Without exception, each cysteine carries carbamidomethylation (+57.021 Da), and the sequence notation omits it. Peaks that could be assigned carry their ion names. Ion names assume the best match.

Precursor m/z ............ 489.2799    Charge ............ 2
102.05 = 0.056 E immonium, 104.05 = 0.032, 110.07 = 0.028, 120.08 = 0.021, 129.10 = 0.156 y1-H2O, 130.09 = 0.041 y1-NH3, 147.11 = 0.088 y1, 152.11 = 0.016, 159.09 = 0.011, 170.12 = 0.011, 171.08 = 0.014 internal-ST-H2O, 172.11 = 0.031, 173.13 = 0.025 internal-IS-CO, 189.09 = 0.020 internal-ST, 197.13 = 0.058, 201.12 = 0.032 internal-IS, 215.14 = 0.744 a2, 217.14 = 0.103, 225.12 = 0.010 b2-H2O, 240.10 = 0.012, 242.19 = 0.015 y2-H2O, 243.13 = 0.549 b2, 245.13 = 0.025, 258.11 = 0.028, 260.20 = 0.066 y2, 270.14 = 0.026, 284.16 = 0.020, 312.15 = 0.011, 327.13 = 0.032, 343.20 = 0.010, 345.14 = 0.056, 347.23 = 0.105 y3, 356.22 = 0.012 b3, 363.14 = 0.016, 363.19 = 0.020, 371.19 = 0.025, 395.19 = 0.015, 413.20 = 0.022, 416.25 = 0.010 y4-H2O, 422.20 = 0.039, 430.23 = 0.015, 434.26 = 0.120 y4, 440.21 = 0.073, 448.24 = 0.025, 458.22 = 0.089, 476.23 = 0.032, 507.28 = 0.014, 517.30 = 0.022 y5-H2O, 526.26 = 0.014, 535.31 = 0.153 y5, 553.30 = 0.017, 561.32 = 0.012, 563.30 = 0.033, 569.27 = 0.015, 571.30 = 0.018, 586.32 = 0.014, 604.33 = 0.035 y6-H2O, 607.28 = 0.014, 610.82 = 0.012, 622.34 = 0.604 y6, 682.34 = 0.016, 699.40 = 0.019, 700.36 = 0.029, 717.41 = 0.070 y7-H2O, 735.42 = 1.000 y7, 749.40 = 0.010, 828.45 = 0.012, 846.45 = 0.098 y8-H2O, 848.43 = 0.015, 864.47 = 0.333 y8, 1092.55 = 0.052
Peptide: LEISTSSLK
Reliability: very high, 99%
Mass error: +1.2 ppm | Cleavages seen: 8 of 8 | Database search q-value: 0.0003 | Observed mass: 976.545 Da | Order taken from the database: none

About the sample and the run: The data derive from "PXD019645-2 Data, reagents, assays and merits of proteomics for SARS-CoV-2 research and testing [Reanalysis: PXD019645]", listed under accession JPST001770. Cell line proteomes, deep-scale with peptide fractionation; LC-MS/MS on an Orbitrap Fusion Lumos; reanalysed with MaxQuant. Cleavage enzyme: trypsin. Mass spectrometer: Orbitrap Fusion Lumos.